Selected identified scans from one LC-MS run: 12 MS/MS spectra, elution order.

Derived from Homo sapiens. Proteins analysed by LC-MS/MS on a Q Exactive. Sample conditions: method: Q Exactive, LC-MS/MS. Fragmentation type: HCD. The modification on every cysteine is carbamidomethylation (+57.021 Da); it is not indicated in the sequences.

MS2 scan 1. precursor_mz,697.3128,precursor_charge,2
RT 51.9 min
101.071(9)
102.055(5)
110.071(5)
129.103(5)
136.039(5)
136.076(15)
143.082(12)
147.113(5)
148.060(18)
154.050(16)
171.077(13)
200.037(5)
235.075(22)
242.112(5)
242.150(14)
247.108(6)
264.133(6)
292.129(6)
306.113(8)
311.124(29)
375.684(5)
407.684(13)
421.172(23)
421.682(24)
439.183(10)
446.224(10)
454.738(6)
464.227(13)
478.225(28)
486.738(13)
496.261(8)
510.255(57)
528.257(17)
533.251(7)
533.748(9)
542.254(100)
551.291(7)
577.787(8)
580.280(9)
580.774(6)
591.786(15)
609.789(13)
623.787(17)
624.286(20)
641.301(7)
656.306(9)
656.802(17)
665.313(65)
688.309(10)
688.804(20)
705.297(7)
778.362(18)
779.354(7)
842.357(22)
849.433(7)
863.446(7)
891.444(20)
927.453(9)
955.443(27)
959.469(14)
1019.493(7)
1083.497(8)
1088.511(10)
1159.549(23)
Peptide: SM[+15.9949]AENRHLQYE
Reliability: confident, 99%
Chemical formula: C57H88N18O21S
Calculated monoisotopic mass: 1392.6092 Da
Protein match: Thiol S-methyltransferase TMT1B (TMT1B, Q6UX53)
Labelled peaks: imm Q (101.071); imm E (102.055); imm H (110.071); imm Y (136.076); y1 (148.060); b2-CH4SO (171.077); b2 (235.075); b3-CH4SO (242.112); int. LQ (242.150); int. QY-CO (264.133); int. QY (292.129); b3 (306.113); y2 (311.124); y3-H2O (421.172); b7^2 (421.682); y3 (439.183); b8^2 (478.225); b9-H2O^2 (533.251); b9-H2O^2+i (533.748); b9^2 (542.254); y9^2 (580.280); b10^2 (623.787); b10^2+i (624.286); b6-CH4SO (641.301); p-CH4SO^2 (665.313); p-H2O^2 (688.309); p-NH3^2 (688.804); b6 (705.297); b7-CH4SO (778.362); b7 (842.357); b8-CH4SO (891.444); a8 (927.453); b8 (955.443); y7 (959.469); b9 (1083.497); y8 (1088.511); y9 (1159.549)

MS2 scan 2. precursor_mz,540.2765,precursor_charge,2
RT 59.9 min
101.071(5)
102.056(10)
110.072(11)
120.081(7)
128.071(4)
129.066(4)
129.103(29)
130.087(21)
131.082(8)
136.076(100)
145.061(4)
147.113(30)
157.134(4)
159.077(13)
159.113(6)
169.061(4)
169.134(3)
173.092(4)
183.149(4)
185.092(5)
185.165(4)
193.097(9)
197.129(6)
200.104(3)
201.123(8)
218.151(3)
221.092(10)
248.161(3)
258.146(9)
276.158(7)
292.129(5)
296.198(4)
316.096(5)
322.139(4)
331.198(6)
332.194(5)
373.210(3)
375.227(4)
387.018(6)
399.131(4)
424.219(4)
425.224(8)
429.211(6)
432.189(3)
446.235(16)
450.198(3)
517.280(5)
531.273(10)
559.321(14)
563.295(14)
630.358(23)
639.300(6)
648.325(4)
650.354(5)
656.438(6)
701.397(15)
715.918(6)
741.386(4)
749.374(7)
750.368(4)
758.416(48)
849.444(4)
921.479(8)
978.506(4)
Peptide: TGYGAAINNAK
Reliability: confident, 99%
Chemical formula: C46H74N14O16
Calculated monoisotopic mass: 1078.5407 Da
Protein match: All-trans-retinol dehydrogenase [NAD(+)] ADH4 (ADH4, P08319)
Labelled peaks: int. GA-CO (101.071); int. GA (129.066); y1-H2O (129.103); y1-NH3 (130.087); a2 (131.082); imm Y (136.076); y1 (147.113); b2 (159.077); int. GY-CO (193.097); int. GAA (200.104); y2-NH3 (201.123); y2 (218.151); int. GY (221.092); int. YGA (292.129); b3 (322.139); y3 (332.194); y4-NH3 (429.211); b5-H2O (432.189); y4 (446.235); b5 (450.198); p-H2O^2 (531.273); y5 (559.321); y6 (630.358); y7 (701.397); y8-NH3 (741.386); y8 (758.416); y9 (921.479); y10 (978.506)

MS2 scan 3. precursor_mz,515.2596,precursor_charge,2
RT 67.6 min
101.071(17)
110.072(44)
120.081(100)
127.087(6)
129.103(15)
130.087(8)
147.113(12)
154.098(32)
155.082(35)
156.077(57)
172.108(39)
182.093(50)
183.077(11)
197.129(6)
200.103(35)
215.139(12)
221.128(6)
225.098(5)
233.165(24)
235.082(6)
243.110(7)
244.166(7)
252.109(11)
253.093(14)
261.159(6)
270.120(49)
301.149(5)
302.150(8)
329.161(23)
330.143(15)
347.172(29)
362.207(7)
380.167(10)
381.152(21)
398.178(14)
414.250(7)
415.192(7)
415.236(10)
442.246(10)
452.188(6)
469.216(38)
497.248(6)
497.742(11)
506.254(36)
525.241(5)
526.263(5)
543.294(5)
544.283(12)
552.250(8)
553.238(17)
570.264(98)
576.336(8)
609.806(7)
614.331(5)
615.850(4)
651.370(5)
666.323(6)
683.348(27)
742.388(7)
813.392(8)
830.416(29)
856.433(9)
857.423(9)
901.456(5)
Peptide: QAFITAQNH
Reliability: confident, 99%
Chemical formula: C45H68N14O14
Calculated monoisotopic mass: 1028.5039 Da
Protein match: Carbamoyl-phosphate synthase [ammonia], mitochondrial (CPS1, P31327)
Labelled peaks: a1 (101.071); imm H (110.072); imm F (120.081); y1 (156.077); a2 (172.108); b2-H2O (182.093); b2-NH3 (183.077); int. IT-H2O (197.129); b2 (200.103); int. IT (215.139); int. FI-CO (233.165); int. QN (243.110); y2-H2O (252.109); y2-NH3 (253.093); int. FI (261.159); y2 (270.120); int. TAQ (301.149); b3-H2O (329.161); b3-NH3 (330.143); b3 (347.172); int. FIT (362.207); y3-H2O (380.167); y3-NH3 (381.152); y3 (398.178); int. TAQN (415.192); b4-H2O (442.246); y4-NH3 (452.188); y4 (469.216); p-H2O^2 (506.254); b5-H2O (543.294); y5-H2O (552.250); y5-NH3 (553.238); y5 (570.264); b6-H2O (614.331); y6-NH3 (666.323); y6 (683.348); b7-H2O (742.388); y7-NH3 (813.392); y7 (830.416); b8-H2O (856.433); b8-NH3 (857.423); y8 (901.456)

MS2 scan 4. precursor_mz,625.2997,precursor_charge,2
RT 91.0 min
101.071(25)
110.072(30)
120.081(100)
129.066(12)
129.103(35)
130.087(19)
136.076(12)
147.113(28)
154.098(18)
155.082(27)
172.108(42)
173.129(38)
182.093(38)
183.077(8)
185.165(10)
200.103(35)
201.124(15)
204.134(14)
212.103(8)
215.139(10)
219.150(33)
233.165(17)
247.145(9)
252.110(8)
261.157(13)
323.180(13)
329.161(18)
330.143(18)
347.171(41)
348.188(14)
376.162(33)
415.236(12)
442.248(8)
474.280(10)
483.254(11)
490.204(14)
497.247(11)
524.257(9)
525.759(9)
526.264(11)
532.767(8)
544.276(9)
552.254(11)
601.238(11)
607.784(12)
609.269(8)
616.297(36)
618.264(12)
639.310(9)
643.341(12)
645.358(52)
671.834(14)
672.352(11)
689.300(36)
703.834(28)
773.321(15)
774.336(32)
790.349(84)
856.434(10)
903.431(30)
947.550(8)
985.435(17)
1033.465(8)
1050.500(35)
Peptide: QAFITAQNHGY
Reliability: confident, 99%
Chemical formula: C56H80N16O17
Calculated monoisotopic mass: 1248.5887 Da
Protein match: Carbamoyl-phosphate synthase [ammonia], mitochondrial (CPS1, P31327)
Labelled peaks: a1 (101.071); imm H (110.072); imm F (120.081); imm Y (136.076); a2 (172.108); b2-H2O (182.093); b2-NH3 (183.077); b2 (200.103); int. IT (215.139); int. NH (252.110); b3-H2O (329.161); b3-NH3 (330.143); b3 (347.171); y3 (376.162); b4-H2O (442.248); y4 (490.204); b9-H2O^2 (497.247); y9^2 (525.759); y9^2+i (526.264); b5-NH3 (544.276); y5-NH3 (601.238); p-H2O^2 (616.297); y5 (618.264); y6 (689.300); y7-NH3 (773.321); y7 (790.349); b8-H2O (856.434); y8 (903.431); y9-NH3 (1033.465); y9 (1050.500)

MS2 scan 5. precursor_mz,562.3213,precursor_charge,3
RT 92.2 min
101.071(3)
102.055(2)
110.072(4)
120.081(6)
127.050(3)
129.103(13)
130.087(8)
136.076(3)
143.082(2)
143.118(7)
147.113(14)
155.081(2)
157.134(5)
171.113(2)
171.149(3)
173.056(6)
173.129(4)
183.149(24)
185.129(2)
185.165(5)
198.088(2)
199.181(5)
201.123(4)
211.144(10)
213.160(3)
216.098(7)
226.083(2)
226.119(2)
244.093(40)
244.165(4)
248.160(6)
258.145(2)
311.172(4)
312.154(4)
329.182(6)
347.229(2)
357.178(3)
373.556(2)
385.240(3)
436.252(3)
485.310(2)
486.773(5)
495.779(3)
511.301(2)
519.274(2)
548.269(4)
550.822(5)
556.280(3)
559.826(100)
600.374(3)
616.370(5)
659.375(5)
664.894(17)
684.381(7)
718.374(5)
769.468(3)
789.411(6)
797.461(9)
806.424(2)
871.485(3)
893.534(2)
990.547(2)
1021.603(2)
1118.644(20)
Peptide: GDALPIPGAHRPGVVTK
Reliability: confident, 99%
Chemical formula: C75H125N23O21
Calculated monoisotopic mass: 1683.9420 Da
Protein match: Cytosolic 10-formyltetrahydrofolate dehydrogenase (ALDH1L1, O75891)
Labelled peaks: imm H (110.072); y1-H2O (129.103); y1-NH3 (130.087); y1 (147.113); int. PG (155.081); int. AL-CO (157.134); b2 (173.056); int. VT-CO (173.129); int. LP-CO (183.149); int. AL (185.129); int. VT (201.123); int. LP (211.144); a3 (216.098); b3-H2O (226.083); int. PGA (226.119); b3 (244.093); y2 (248.160); a4 (329.182); y3 (347.229); b4 (357.178); y5-H2O (485.310); y10^2 (511.301); y11-H2O^2 (550.822); y11^2 (559.826); y6 (600.374); y12^2 (616.370); y13^2 (664.894); y8 (893.534); y11 (1118.644)

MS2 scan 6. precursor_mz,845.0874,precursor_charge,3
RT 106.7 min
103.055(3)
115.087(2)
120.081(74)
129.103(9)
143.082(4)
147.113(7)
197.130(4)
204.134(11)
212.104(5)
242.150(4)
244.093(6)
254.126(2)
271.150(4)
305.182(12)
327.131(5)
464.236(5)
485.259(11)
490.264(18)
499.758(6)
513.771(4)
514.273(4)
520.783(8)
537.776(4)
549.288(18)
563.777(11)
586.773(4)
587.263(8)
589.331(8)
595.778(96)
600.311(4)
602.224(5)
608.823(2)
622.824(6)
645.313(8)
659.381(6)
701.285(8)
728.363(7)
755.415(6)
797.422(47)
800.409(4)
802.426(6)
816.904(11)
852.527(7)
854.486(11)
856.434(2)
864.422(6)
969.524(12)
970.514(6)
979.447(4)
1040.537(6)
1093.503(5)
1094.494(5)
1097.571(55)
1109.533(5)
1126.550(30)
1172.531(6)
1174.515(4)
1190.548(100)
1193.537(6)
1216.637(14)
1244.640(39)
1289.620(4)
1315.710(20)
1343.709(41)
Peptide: AAVGASRAAVDAGFVPNDM[+15.9949]QVGQTGK
Reliability: confident, 99%
Chemical formula: C106H173N33O37S
Calculated monoisotopic mass: 2532.2391 Da
Protein match: Electron transfer flavoprotein subunit alpha, mitochondrial (ETFA, P13804)
Labelled peaks: a2 (115.087); imm F (120.081); y1-H2O (129.103); b2 (143.082); y1 (147.113); int. VP (197.130); y2 (204.134); int. PN (212.104); b3 (242.150); int. DAG (244.093); y3 (305.182); int. PND (327.131); b11^2 (485.259); y5 (490.264); b12^2 (520.783); b13^2 (549.288); y11-CH4SO^2 (563.777); y11-H2O^2 (586.773); y11-NH3^2 (587.263); y6 (589.331); y11^2 (595.778); int. PNDM[+15.9949]Q (602.224); b14^2 (622.824); y12^2 (645.313); b9 (755.415); b10 (854.486); y8 (864.422); y9 (979.447); y10 (1093.503); b13 (1097.571); y22-NH3^2 (1109.533); y11-CH4SO (1126.550); y11-H2O (1172.531); y11 (1190.548); a14 (1216.637); b14 (1244.640); y12 (1289.620); a15 (1315.710); b15 (1343.709)

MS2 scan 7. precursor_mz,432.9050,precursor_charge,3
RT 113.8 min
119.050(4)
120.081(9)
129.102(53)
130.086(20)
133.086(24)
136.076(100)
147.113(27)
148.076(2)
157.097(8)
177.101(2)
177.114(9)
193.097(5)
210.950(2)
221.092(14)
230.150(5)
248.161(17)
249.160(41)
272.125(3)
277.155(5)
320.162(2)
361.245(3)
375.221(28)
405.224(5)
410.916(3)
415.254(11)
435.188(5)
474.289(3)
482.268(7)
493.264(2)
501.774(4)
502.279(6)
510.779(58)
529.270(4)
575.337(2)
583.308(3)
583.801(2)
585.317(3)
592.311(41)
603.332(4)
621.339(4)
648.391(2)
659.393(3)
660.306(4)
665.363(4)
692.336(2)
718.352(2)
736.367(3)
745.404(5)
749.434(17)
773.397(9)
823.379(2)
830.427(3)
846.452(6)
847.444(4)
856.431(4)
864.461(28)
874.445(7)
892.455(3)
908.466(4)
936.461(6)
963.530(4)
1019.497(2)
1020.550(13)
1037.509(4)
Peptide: IYGVDTRMLTK
Reliability: confident, 99%
Chemical formula: C57H97N15O17S
Calculated monoisotopic mass: 1295.6908 Da
Protein match: Carbamoyl-phosphate synthase [ammonia], mitochondrial (CPS1, P31327)
Labelled peaks: y1-H2O (129.102); y1-NH3 (130.086); imm Y (136.076); y1 (147.113); int. GV (157.097); int. YG-CO (193.097); int. YG (221.092); y2-H2O (230.150); y2 (248.161); a2 (249.160); int. GVD (272.125); b2 (277.155); int. YGV (320.162); y3 (361.245); y6^2 (375.221); int. YGVD (435.188); y8^2 (482.268); y9-H2O^2 (501.774); int. TRML (502.279); y9^2 (510.779); y10-H2O^2 (583.308); y10-NH3^2 (583.801); y10^2 (592.311); y5 (648.391); y6 (749.434); y7-H2O (846.452); y7 (864.461); a8 (908.466); b8 (936.461); y8 (963.530); y9 (1020.550)

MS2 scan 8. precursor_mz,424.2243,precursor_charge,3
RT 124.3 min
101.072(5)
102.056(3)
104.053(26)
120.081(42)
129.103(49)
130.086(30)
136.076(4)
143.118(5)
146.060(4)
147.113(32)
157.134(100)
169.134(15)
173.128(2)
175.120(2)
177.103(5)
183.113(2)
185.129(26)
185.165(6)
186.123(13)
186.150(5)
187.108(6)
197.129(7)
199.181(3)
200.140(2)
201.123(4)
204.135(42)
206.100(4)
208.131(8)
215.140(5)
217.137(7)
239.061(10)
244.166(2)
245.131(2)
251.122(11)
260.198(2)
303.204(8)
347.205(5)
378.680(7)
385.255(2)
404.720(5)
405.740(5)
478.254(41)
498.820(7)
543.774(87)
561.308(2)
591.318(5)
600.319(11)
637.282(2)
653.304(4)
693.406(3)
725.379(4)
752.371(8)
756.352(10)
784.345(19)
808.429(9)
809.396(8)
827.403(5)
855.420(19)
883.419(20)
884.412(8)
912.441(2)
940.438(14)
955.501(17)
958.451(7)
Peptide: ALMFDRSFVGK
Reliability: confident, 99%
Chemical formula: C58H91N15O15S
Calculated monoisotopic mass: 1269.6540 Da
Protein match: Phosphoglucomutase-1 (PGM1, P36871)
Labelled peaks: imm M (104.053); imm F (120.081); y1-H2O (129.103); y1-NH3 (130.086); y1 (147.113); a2 (157.134); b2 (185.129); y2-H2O (186.123); y2-NH3 (187.108); y2 (204.135); int. LM-CO (217.137); int. LM (245.131); y3 (303.204); y6^2 (347.205); y7^2 (404.720); y8^2 (478.254); y9^2 (543.774); y10^2 (600.319); y6 (693.406); y7 (808.429); y8 (955.501)

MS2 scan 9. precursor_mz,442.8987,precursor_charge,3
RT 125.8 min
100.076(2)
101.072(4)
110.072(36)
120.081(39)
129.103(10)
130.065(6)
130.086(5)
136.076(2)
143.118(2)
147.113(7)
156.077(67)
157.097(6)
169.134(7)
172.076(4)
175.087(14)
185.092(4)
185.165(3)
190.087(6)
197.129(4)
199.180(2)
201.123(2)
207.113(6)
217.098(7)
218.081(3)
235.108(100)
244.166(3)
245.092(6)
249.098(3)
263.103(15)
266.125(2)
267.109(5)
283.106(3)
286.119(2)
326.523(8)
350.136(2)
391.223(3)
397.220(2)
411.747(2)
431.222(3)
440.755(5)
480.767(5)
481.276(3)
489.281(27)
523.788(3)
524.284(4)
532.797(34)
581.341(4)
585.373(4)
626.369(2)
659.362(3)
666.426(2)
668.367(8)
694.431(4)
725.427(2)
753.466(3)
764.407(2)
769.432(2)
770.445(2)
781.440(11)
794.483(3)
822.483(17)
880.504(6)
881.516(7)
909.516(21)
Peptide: DFSPVLRDIQH
Reliability: confident, 99%
Chemical formula: C59H91N17O18
Calculated monoisotopic mass: 1325.6728 Da
Protein match: 17-beta-hydroxysteroid dehydrogenase type 2 (HSD17B2, P37059)
Labelled peaks: imm Q (101.072); imm H (110.072); imm F (120.081); y1 (156.077); int. SP-CO (157.097); int. PV-CO (169.134); int. SP (185.092); int. PV (197.129); a2 (235.108); b2-H2O (245.092); b2 (263.103); y2-H2O (266.125); y2-NH3 (267.109); y8^3 (326.523); b3 (350.136); y6^2 (391.223); y3 (397.220); y7^2 (440.755); y8-NH3^2 (480.767); y8^2 (489.281); y9-H2O^2 (523.788); y9-NH3^2 (524.284); y9^2 (532.797); int. PVLRD (581.341); int. PVLRDI (694.431); y6-NH3 (764.407); y6 (781.440); y7 (880.504)

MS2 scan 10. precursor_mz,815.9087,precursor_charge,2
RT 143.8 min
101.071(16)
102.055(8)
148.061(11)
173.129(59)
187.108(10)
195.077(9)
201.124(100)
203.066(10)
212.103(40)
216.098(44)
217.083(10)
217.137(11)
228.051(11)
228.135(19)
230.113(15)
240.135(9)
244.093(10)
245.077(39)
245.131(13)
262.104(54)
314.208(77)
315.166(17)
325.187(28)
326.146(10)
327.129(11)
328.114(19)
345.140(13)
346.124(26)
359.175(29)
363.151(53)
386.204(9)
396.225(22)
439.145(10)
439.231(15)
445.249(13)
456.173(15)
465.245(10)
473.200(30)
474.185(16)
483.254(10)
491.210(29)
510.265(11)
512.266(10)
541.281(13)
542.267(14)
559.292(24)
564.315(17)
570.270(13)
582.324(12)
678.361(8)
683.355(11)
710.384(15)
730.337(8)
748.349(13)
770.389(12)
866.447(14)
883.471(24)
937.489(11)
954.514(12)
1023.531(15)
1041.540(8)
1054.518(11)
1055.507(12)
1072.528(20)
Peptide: TVLMNPNIASVQTNE
Reliability: confident, 99%
Chemical formula: C68H115N19O25S
Calculated monoisotopic mass: 1629.8032 Da
Protein match: Carbamoyl-phosphate synthase [ammonia], mitochondrial (CPS1, P31327)
Labelled peaks: imm Q (101.071); imm E (102.055); y1 (148.061); a2 (173.129); int. SV (187.108); b2 (201.124); int. NP (212.103); int. TN (216.098); int. LM-CO (217.137); int. NI (228.135); int. QT (230.113); y2-H2O (244.093); y2-NH3 (245.077); int. LM (245.131); y2 (262.104); b3 (314.208); int. SVQ (315.166); int. PNI (325.187); int. NPN (326.146); y3-H2O (345.140); y3-NH3 (346.124); int. LMN (359.175); y3 (363.151); int. NIAS (386.204); int. PNIA (396.225); int. NPNI (439.231); b4 (445.249); y4-H2O (473.200); y4-NH3 (474.185); int. PNIAS (483.254); y4 (491.210); b5-H2O (541.281); b5-NH3 (542.267); b5 (559.292); int. PNIASV (582.324); y7-H2O (730.337); y7 (748.349); b7 (770.389); b8-NH3 (866.447); b8 (883.471); b9-NH3 (937.489); b9 (954.514); b10-H2O (1023.531); b10 (1041.540); y10-H2O (1054.518); y10-NH3 (1055.507); y10 (1072.528)

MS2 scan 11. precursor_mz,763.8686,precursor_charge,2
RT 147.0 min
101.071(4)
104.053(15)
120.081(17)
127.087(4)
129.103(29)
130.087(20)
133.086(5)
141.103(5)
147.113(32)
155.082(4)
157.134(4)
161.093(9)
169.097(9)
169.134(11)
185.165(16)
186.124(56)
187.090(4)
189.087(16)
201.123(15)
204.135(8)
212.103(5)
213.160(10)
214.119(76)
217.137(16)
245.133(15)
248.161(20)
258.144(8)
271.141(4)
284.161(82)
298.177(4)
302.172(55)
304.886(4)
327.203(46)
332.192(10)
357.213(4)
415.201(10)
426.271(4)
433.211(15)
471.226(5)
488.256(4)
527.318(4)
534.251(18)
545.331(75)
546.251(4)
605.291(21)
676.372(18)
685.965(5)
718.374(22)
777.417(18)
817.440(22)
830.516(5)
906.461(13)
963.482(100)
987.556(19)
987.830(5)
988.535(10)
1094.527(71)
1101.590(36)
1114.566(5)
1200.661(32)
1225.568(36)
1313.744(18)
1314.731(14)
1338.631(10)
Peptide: TSLMMGETMPSITK
Reliability: confident, 99%
Chemical formula: C63H111N15O22S3
Calculated monoisotopic mass: 1525.7190 Da
Protein match: Methylmalonate-semialdehyde/malonate-semialdehyde dehydrogenase [acylating], mitochondrial (ALDH6A1, Q02252)
Labelled peaks: imm M (104.053); y1-H2O (129.103); y1-NH3 (130.087); y1 (147.113); a2 (161.093); b2 (189.087); int. SL (201.123); int. LM-CO (217.137); int. LM (245.133); y2 (248.161); b3-H2O (284.161); int. PSI (298.177); b3 (302.172); b4-H2O (415.201); b4 (433.211); y5-H2O (527.318); y5 (545.331); y6 (676.372); y7 (777.417); y8 (906.461); y9 (963.482); y10 (1094.527); y11 (1225.568)

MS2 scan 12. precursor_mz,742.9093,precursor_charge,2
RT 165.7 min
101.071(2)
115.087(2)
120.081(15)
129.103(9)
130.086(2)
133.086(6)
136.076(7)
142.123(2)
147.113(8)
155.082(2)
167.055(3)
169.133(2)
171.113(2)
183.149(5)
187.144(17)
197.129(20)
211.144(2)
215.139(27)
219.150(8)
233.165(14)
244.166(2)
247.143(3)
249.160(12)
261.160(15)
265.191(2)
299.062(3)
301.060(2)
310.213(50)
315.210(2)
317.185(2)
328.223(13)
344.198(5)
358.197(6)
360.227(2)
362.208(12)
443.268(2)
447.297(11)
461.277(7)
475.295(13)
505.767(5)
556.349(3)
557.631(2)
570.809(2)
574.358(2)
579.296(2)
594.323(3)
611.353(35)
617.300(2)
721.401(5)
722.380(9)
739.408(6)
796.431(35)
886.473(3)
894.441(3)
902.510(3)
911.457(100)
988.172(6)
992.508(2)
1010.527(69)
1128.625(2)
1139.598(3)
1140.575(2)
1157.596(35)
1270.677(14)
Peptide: LTLFVN[+0.9840]GQPRPLE
Reliability: confident, 99%
Chemical formula: C68H109N17O20
Calculated monoisotopic mass: 1483.8035 Da
Protein match: Protein TFG (TFG, Q92734)
Labelled peaks: imm Q (101.071); imm F (120.081); int. PL-CO (183.149); a2 (187.144); b2-H2O (197.129); int. PL (211.144); b2 (215.139); int. FV-CO (219.150); int. LF-CO (233.165); int. FV (247.143); int. LF (261.160); b3-H2O (310.213); b3 (328.223); int. TLF-H2O (344.198); y3 (358.197); int. LFV (360.227); int. TLF (362.208); a4 (447.297); int. TLFV (461.277); b4 (475.295); y9^2 (505.767); b5-H2O (556.349); b5 (574.358); y10^2 (579.296); y5-NH3 (594.323); y5 (611.353); y6-H2O (721.401); y6-NH3 (722.380); y6 (739.408); y7 (796.431); y8-NH3 (894.441); y8 (911.457); y9-H2O (992.508); y9 (1010.527); y10-NH3 (1140.575); y10 (1157.596); y11 (1270.677)